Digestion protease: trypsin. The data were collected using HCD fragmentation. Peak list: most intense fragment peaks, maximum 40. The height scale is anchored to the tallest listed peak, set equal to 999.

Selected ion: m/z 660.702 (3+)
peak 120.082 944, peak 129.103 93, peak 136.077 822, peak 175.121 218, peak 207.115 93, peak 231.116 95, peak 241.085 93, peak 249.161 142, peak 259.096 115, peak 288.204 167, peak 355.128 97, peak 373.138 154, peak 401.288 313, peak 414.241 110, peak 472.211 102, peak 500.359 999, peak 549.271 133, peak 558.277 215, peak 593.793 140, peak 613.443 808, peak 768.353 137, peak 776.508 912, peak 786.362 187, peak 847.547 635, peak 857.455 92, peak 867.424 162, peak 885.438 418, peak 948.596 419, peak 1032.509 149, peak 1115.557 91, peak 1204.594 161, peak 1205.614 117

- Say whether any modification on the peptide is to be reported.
  Negative.

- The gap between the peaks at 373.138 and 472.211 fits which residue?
  Gap of 99.073 observed, consistent with residue mass 99.068 for valine (V).

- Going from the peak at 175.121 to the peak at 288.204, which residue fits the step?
  Spacing 113.083 -> leucine or isoleucine (L/I), residue mass 113.084.

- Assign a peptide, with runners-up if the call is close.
  EENVKADVFTAYIVLLR
Match probability: 99%

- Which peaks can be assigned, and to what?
  175.121	y1
288.204	y2
401.288	y3
500.359	y4
613.443	y5
776.508	y6
847.547	y7
948.596	y8
259.096	b2
373.138	b3
472.211	b4
786.362	b7
885.438	b8
1032.509	b9
1204.594	b11
241.085	b2-H2O
355.128	b3-H2O
768.353	b7-H2O
867.424	b8-H2O
558.277	b10-H2O(2+)
593.793	b11-H2O(2+)
414.241	internal-VKAD
120.082	F immonium
136.077	Y immonium

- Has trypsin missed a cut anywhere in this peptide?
  Yes; the enzyme missed 1, after K5.

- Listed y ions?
  y1, y2, y3, y4, y5, y6, y7 and y8.

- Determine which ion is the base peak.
  It is y4 at m/z 500.359: the last 4 residues (VLLR), charge 1+.

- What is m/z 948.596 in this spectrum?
  The peak at m/z 948.596 is the ion y8, which here means the last 8 residues (TAYIVLLR), charge 1+.